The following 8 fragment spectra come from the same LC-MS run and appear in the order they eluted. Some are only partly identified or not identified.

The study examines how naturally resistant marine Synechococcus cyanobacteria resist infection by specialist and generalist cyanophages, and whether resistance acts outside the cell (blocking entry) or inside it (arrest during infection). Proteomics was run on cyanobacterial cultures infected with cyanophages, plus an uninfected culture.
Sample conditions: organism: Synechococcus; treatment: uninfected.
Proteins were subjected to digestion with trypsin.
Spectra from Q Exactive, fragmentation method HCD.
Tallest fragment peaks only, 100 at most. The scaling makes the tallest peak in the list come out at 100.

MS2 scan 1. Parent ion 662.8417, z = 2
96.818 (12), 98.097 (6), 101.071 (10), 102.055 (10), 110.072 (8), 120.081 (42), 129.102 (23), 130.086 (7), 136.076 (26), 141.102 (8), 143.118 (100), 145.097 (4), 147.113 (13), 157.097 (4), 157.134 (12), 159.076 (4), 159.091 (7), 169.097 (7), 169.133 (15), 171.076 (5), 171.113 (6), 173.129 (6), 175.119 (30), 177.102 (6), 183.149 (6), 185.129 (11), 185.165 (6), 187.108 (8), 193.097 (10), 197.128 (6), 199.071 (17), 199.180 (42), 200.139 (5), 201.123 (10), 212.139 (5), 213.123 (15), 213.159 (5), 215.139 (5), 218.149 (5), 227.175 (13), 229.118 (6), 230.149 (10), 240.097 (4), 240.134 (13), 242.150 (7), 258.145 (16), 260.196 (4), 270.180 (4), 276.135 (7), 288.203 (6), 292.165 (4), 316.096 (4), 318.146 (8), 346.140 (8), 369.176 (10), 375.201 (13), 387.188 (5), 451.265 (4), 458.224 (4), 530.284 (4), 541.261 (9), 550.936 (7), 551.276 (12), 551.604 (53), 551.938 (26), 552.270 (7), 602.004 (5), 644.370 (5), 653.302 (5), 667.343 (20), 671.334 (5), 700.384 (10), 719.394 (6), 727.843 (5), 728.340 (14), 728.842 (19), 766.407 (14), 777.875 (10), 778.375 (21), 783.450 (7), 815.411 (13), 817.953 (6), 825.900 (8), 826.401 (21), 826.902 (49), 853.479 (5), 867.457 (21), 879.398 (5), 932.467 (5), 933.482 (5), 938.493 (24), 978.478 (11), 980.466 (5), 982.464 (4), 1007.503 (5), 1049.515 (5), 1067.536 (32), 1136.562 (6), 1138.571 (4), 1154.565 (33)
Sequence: (+57.02)-LSEATVSEYLR 80%
Assigned peaks: [(102.055, "immonium E"), (136.076, "immonium Y"), (143.118, "a1"), (171.113, "b1"), (175.119, "y1"), (230.149, "a2"), (240.134, "b2-18"), (258.145, "b2"), (288.203, "y2"), (369.176, "b3-18"), (387.188, "b3"), (451.265, "y3"), (458.224, "b4"), (541.261, "b5-18"), (667.343, "y5"), (766.407, "y6"), (867.457, "y7"), (938.493, "y8"), (1049.515, "y9-18"), (1067.536, "y9"), (1136.562, "y10-18"), (1154.565, "y10")]

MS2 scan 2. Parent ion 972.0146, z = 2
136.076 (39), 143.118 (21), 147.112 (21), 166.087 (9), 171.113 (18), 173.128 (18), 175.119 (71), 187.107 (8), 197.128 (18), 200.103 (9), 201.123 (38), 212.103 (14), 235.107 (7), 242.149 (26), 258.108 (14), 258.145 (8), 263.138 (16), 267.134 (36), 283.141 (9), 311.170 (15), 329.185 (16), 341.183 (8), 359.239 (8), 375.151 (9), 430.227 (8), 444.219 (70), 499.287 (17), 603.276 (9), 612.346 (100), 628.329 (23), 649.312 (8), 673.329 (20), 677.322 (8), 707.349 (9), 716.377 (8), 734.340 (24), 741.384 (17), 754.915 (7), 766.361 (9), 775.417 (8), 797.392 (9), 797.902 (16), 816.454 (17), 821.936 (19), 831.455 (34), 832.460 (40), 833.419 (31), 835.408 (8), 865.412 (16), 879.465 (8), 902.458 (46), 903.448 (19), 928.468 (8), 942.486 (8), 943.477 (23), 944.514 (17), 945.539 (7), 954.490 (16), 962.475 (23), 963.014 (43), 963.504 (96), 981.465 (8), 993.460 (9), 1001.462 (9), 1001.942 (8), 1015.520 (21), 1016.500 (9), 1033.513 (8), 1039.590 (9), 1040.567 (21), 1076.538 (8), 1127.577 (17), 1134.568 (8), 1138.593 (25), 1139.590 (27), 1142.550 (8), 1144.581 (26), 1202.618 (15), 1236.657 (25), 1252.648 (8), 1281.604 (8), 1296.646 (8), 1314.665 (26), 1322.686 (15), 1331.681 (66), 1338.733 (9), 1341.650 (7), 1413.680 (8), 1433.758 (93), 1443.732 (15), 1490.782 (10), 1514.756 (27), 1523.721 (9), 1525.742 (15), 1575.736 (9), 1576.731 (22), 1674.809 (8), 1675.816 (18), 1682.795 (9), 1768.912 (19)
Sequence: DALKAEGLELPTETDALR picked at isotope +1 85%
Assigned peaks: [(175.119, "y1"), (359.239, "y3"), (499.287, "b5"), (628.329, "b6"), (821.936, "y15^2"), (902.458, "y8"), (1040.567, "b10"), (1144.581, "y10"), (1443.732, "y13"), (1514.756, "y14")]

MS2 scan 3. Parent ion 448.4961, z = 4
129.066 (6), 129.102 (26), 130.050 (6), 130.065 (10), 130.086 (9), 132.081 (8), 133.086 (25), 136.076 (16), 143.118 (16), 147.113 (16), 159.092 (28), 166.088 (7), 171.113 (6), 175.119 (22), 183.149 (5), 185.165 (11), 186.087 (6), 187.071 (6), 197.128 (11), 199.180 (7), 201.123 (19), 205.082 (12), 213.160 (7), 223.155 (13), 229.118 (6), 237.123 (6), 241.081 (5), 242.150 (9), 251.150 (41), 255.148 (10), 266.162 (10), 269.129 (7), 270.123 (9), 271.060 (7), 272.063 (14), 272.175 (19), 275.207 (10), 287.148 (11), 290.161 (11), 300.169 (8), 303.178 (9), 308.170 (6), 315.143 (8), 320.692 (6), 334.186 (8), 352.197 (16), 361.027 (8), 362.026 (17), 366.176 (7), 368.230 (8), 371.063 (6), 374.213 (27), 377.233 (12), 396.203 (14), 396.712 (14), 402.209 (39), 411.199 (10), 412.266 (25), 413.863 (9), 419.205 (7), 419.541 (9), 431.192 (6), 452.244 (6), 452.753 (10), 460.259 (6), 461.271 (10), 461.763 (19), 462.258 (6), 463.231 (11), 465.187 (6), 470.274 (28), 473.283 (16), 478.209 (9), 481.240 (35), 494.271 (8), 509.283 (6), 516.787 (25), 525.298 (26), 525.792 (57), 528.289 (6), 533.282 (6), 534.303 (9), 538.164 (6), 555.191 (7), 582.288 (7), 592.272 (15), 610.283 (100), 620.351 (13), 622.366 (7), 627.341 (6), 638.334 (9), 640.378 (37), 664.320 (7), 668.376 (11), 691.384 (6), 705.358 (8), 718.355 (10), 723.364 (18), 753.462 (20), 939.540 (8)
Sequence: HLTEELQWLLDHKK picked at isotope +1 99%
Assigned peaks: [(129.102, "y1-18"), (130.086, "y1-17"), (147.113, "y1"), (159.092, "immonium W"), (201.123, "internal LD-28"), (223.155, "a2"), (229.118, "internal LD"), (242.150, "internal LQ"), (251.150, "b2"), (255.148, "y4-18^2"), (266.162, "internal HK"), (272.175, "internal WL-28"), (275.207, "y2"), (287.148, "internal QW-28"), (300.169, "internal WL"), (315.143, "internal QW"), (320.692, "y5^2"), (334.186, "b3-18"), (352.197, "b3"), (366.176, "internal LDH"), (368.230, "y6-18^2"), (377.233, "y6^2"), (412.266, "y3"), (461.271, "y7-18^2"), (461.763, "y7-17^2"), (463.231, "b4-18"), (470.274, "y7^2"), (481.240, "b4"), (494.271, "internal LDHK"), (509.283, "y4-18"), (525.298, "y8-18^2"), (525.792, "y8-17^2"), (534.303, "y8^2"), (582.288, "a5"), (592.272, "b5-18"), (610.283, "b5"), (622.366, "y5-18"), (640.378, "y5"), (705.358, "b6-18"), (723.364, "b6"), (753.462, "y6"), (939.540, "y7")]

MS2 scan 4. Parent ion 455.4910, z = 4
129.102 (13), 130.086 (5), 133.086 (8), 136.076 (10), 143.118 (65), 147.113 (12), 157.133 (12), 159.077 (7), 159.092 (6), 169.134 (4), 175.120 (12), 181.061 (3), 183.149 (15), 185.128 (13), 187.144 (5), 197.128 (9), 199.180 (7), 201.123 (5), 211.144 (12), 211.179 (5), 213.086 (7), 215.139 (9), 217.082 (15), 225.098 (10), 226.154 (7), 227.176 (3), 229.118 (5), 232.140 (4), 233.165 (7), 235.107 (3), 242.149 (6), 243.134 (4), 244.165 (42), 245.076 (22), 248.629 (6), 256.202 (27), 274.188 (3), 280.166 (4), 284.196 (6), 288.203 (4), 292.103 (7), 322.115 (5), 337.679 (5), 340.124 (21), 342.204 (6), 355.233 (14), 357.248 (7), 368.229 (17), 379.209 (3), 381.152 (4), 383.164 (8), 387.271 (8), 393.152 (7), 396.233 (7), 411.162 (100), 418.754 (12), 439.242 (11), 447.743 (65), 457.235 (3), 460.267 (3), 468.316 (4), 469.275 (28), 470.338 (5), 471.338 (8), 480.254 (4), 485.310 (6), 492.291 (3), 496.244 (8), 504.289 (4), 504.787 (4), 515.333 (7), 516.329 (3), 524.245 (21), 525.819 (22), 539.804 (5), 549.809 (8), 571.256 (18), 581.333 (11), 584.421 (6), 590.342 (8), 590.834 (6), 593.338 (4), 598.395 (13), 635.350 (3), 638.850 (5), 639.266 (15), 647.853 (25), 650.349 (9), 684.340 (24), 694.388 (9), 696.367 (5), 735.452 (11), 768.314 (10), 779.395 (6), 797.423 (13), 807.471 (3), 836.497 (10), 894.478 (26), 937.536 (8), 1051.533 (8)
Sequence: HSDAIDELTTHLQLPK picked at isotope +1 99%
Assigned peaks: [(129.102, "y1-18"), (130.086, "y1-17"), (147.113, "y1"), (225.098, "b2"), (226.154, "y2-18"), (244.165, "y2"), (322.115, "b3-18"), (340.124, "b3"), (355.233, "internal LQL"), (357.248, "y3"), (368.229, "y6^2"), (379.209, "internal HLQ"), (383.164, "a4"), (393.152, "b4-18"), (411.162, "b4"), (418.754, "y7^2"), (460.267, "y8-18^2"), (469.275, "y8^2"), (480.254, "internal THLQ"), (485.310, "y4"), (492.291, "internal HLQL"), (524.245, "b5"), (525.819, "y9^2"), (581.333, "y10-18^2"), (590.342, "y10^2"), (598.395, "y5"), (638.850, "y11-18^2"), (639.266, "b6"), (647.853, "y11^2"), (735.452, "y6"), (768.314, "b7"), (797.423, "y14^2"), (836.497, "y7"), (937.536, "y8")]

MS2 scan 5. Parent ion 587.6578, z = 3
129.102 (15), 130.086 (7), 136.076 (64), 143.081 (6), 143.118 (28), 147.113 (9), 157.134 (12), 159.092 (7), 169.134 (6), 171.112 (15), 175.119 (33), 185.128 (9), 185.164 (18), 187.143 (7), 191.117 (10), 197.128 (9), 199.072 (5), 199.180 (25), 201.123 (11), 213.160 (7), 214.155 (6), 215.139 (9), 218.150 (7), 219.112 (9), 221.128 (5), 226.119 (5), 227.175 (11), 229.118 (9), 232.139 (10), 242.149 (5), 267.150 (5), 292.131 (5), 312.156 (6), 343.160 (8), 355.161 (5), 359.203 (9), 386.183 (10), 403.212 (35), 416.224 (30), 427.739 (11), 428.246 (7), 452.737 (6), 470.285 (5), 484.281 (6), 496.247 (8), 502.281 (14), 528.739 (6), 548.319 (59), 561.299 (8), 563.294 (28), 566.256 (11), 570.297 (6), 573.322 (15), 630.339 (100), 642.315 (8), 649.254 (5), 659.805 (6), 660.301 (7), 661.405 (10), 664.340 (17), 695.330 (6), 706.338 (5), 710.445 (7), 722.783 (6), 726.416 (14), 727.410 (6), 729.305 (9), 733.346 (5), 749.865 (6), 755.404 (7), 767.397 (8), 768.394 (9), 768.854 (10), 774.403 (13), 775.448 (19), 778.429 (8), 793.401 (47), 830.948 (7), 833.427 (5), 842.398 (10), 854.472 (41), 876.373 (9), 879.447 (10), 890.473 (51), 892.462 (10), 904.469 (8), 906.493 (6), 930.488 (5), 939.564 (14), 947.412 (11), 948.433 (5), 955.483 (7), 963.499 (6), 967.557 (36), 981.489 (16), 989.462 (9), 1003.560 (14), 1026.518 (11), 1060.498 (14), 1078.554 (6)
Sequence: VLDRLEQLYGAVPMR picked at isotope +1 99%
Assigned peaks: [(136.076, "immonium Y"), (175.119, "y1"), (185.164, "a2"), (213.160, "b2"), (292.131, "internal YGA"), (386.183, "y3-17"), (403.212, "y3"), (427.739, "b7^2"), (502.281, "y4"), (573.322, "y5"), (630.339, "y6"), (726.416, "b6"), (774.403, "y13^2"), (793.401, "y7"), (830.948, "y14^2"), (854.472, "b7"), (906.493, "y8"), (939.564, "a8"), (967.557, "b8")]

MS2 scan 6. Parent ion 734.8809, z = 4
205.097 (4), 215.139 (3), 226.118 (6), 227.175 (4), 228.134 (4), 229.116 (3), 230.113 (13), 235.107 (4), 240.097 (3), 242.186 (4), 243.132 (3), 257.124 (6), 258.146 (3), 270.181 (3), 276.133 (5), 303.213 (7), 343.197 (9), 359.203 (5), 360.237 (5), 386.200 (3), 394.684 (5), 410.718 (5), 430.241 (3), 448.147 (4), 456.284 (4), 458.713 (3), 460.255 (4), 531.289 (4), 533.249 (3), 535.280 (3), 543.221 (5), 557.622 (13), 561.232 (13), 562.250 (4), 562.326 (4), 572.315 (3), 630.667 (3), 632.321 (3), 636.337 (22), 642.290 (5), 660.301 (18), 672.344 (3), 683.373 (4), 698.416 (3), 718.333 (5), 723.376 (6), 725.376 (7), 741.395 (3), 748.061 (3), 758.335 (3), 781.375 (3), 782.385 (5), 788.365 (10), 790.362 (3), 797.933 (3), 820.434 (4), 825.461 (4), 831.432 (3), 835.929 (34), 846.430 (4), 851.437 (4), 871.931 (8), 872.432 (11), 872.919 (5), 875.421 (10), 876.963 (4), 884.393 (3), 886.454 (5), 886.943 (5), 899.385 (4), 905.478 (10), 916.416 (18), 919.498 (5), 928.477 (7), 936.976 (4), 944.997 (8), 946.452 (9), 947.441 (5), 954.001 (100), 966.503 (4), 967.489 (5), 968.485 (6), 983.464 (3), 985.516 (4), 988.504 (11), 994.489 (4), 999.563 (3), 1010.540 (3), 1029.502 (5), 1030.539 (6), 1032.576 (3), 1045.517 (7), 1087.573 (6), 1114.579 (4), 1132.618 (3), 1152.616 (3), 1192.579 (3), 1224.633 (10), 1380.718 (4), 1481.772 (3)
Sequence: SAC(+57.02)ELVQQIPGGTLTGVHVISQETAPSR picked at isotope +1 99%
Assigned peaks: [(215.139, "internal TL"), (228.134, "internal VQ"), (243.132, "internal EL"), (257.124, "internal QQ"), (258.146, "internal TGV"), (359.203, "y3"), (430.241, "y4"), (448.147, "b4"), (531.289, "y5"), (535.280, "y10-18^2"), (543.221, "b5-18"), (561.232, "b5"), (636.337, "y19^3"), (642.290, "b6-18"), (660.301, "b6"), (741.395, "y14^2"), (788.365, "b7"), (797.933, "y15^2"), (875.421, "y8"), (876.963, "y17^2"), (899.385, "b8-17"), (905.478, "y18^2"), (916.416, "b8"), (944.997, "y19-18^2"), (954.001, "y19^2"), (988.504, "y9"), (1010.540, "y20^2"), (1029.502, "b9"), (1087.573, "y10"), (1224.633, "y11"), (1380.718, "y13"), (1481.772, "y14")]

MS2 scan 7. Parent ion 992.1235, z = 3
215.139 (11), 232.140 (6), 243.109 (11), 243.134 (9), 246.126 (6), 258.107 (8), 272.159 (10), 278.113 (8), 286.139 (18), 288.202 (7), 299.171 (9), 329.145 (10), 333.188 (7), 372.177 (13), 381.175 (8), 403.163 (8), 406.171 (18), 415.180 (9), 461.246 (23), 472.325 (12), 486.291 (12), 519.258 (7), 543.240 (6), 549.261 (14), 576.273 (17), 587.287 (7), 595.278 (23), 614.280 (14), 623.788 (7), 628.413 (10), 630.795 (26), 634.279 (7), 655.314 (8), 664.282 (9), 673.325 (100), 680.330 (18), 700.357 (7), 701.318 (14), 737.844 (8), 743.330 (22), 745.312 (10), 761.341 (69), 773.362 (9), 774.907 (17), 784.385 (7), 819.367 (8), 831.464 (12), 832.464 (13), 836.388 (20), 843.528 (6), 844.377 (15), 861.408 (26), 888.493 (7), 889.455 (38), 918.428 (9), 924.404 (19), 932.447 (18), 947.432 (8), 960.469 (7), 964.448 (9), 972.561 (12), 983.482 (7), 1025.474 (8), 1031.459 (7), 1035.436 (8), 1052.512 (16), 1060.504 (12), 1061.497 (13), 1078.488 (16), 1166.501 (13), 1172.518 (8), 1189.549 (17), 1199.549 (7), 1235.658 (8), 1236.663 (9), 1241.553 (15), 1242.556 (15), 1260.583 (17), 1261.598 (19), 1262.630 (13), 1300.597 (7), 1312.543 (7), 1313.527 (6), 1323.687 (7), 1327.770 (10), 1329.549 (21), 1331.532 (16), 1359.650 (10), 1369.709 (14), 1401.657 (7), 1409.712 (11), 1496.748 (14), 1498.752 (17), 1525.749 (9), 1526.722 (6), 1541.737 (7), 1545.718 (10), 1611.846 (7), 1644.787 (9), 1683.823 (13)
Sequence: C(+57.02)LELAIEGETYEYTTM(+15.99)YPEFAAQAR picked at isotope +2 90%
Assigned peaks: [(246.126, "a2"), (403.163, "b3"), (587.287, "b5"), (700.357, "b6"), (701.318, "y12^2"), (889.455, "y8"), (1035.436, "y17-17^2"), (1052.512, "y9"), (1199.549, "y10"), (1261.598, "b11-18"), (1300.597, "y11"), (1401.657, "y12")]

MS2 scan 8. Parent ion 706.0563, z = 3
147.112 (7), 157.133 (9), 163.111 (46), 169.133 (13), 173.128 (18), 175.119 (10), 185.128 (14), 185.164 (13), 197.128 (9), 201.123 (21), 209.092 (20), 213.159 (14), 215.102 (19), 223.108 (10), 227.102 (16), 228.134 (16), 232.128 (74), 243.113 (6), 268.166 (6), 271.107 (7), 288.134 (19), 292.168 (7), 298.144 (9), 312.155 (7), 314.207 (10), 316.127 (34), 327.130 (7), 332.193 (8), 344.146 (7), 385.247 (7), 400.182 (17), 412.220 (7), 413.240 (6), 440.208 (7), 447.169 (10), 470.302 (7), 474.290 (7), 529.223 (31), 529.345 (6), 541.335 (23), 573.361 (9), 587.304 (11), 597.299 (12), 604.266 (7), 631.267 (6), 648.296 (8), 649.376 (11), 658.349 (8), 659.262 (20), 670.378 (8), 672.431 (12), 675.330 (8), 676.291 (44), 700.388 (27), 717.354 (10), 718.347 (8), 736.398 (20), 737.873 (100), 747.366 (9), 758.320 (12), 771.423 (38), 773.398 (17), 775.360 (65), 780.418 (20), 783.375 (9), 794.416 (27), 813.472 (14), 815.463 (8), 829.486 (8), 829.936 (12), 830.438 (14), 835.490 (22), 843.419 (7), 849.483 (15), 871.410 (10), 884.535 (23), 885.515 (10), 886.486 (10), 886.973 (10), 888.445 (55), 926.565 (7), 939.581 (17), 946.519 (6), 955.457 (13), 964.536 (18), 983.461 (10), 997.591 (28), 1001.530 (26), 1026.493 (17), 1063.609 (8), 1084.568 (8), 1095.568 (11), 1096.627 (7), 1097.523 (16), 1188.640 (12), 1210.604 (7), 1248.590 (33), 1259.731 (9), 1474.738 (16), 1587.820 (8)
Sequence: (+57.02)-LGGDEFVLLTEKDILAIVN 65%
Assigned peaks: [(215.102, "y2-17"), (228.134, "b2"), (232.128, "y2"), (400.182, "b4"), (413.240, "internal DILA"), (529.223, "b5"), (648.296, "a6"), (676.291, "b6"), (737.873, "b13^2"), (747.366, "a7"), (775.360, "b7"), (794.416, "b14^2"), (888.445, "b8"), (1001.530, "b9"), (1084.568, "b10-18"), (1474.738, "b13"), (1587.820, "b14")]